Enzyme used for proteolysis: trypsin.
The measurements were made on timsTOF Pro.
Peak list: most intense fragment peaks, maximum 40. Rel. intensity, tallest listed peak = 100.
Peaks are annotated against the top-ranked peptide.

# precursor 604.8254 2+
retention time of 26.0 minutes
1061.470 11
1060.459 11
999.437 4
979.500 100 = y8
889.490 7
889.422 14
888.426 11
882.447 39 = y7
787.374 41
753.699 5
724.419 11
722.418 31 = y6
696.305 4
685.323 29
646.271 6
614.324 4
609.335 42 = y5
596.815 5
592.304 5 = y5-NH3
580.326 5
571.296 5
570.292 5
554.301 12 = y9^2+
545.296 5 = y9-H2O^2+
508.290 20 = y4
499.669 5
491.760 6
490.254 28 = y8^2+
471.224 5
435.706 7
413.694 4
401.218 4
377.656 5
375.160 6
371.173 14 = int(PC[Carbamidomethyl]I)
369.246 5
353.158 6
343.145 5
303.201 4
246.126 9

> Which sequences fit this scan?
  TKPC[Carbamidomethyl]ITYGLR: 99%